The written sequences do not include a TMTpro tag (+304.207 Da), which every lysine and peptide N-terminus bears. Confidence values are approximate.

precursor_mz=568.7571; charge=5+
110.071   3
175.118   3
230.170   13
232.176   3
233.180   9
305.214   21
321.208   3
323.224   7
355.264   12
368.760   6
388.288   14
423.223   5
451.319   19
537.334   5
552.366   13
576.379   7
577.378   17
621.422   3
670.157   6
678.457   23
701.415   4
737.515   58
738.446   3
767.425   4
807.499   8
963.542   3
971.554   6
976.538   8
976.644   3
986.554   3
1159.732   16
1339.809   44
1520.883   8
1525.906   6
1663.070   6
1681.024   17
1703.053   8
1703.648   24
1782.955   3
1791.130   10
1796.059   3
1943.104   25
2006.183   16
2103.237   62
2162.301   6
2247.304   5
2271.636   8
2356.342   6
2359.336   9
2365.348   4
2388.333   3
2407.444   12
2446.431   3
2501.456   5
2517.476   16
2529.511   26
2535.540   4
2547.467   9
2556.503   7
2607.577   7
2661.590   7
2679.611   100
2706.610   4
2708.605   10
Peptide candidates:
1. KPPLDAKQIEEARK (prob. 0.99)
PTMs: only the fixed ones
Mass error: +1.9 ppm
Share of listed intensity explained: 35%
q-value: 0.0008
Measured neutral mass: 2838.749 Da
Order not shown by the fragments: P3-L4, I9-E10, A12-R13
Fragment annotation: 305.21 whole tag, 423.22 int(PPLD), 451.32 y1+, 537.33 y8+++, 678.46 y3+, 737.52 b1+, 807.50 y4+, 1159.73 b5+, 1663.07 b7+, 1681.02 y9+, 1791.13 b8+, 1796.06 y10+, 2006.18 y12+, 2103.24 y13+, 2162.30 b11+

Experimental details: Sample source (organism): Mus musculus. Experimental condition: strain: C57BL/6J; genotype: wild type; mixed in run: ages 6, 15, 24 and 30 months. Peptides were produced with trypsin as the protease. The mass spectrometer used for acquisition was Orbitrap Fusion Lumos.